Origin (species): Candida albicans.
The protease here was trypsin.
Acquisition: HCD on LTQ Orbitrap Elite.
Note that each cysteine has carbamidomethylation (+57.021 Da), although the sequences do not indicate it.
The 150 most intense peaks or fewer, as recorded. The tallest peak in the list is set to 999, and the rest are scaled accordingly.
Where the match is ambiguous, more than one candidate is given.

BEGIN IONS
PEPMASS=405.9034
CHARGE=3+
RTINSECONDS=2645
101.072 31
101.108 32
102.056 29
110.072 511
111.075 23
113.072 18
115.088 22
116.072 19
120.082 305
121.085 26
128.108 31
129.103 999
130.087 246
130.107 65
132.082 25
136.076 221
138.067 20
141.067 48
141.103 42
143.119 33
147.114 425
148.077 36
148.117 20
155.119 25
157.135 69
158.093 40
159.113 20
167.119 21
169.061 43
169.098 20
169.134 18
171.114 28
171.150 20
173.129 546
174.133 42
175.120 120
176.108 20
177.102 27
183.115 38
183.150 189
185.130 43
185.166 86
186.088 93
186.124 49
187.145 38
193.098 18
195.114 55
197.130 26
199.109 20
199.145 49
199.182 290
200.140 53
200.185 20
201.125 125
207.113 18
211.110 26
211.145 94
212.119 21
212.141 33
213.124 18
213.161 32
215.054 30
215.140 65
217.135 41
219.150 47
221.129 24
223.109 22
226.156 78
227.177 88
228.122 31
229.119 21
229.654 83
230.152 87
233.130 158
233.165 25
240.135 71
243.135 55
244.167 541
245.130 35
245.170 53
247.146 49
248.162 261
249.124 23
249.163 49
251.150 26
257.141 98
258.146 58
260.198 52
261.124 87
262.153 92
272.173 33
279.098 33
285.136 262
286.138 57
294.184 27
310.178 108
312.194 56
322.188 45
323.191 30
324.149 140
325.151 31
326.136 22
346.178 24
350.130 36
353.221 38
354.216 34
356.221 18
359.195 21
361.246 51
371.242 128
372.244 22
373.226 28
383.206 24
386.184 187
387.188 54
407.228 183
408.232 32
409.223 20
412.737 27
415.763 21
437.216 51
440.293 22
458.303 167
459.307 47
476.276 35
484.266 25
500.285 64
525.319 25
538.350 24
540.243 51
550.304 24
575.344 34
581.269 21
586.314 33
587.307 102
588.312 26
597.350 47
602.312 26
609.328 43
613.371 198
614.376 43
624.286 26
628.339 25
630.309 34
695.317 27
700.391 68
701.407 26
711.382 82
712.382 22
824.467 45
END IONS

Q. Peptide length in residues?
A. It has 10 residues.

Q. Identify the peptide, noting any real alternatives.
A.
1. HFTPFKPITK | very strong

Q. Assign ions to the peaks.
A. y1 at 147.114, y2 at 248.162, y3 at 361.246, y4 at 458.303, y4^2 at 229.654, y7^2 at 415.763, b2 at 285.136, b3 at 386.184, b5 at 630.309, y1-H2O at 129.103, y1-NH3 at 130.087, y2-H2O at 230.152, y2-NH3^2 at 116.072, y4-H2O at 440.293, a2 at 257.141, a5 at 602.312, PIT-H2O internal at 294.184, PIT internal at 312.194, FTP internal at 346.178, PFK internal at 373.226, K immonium at 101.108, H immonium at 110.072, F immonium at 120.082, H immonium+i at 111.075, F immonium+i at 121.085, y1-H2O+i at 130.107, y1+i at 148.117, y2+i at 249.163, b2+i at 286.138, b3+i at 387.188, y4+i at 459.307